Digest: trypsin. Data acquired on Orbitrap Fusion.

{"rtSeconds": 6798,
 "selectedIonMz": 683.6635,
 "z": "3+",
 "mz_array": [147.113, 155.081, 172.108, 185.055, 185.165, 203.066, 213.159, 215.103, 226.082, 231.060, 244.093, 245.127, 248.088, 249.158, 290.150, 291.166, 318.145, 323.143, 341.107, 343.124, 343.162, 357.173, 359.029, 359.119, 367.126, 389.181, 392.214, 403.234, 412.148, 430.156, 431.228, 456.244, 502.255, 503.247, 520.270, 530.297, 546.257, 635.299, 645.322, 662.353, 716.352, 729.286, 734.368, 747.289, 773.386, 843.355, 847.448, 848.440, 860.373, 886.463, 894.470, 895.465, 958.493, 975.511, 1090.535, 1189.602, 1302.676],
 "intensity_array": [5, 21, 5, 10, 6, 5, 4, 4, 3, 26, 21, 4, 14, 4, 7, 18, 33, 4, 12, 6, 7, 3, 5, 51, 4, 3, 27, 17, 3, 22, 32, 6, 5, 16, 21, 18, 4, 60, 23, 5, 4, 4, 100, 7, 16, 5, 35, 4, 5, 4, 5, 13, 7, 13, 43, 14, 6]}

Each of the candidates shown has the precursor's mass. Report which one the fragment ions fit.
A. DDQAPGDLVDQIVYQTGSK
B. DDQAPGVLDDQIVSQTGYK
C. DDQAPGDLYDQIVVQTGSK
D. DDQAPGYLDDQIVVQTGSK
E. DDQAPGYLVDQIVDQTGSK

E.

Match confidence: almost certain, 99%
Peak assignments: y1+ = 147.113, internal-PG = 155.081, internal-LV-CO = 185.165, a2+ = 203.066, internal-LV = 213.159, internal-VD = 215.103, b2+ = 231.060, internal-DQ = 244.093, y3+ = 291.166, internal-PGY = 318.145, b3-H2O+ = 341.107, internal-VDQ = 343.162, internal-DQI = 357.173, b3+ = 359.119, internal-APGY = 389.181, y4+ = 392.214, b4-H2O+ = 412.148, b4+ = 430.156, internal-PGYL = 431.228, internal-LVDQ = 456.244, y5-H2O+ = 502.255, y5-NH3+ = 503.247, y5+ = 520.270, internal-PGYLV = 530.297, y6+ = 635.299, y18+++ = 645.322, y7-H2O+ = 716.352, b7-H2O+ = 729.286, y7+ = 734.368, b7+ = 747.289, b8-NH3+ = 843.355, y8+ = 847.448, b8+ = 860.373, y9-NH3+ = 958.493, y9+ = 975.511, y10+ = 1090.535, y11+ = 1189.602, y12+ = 1302.676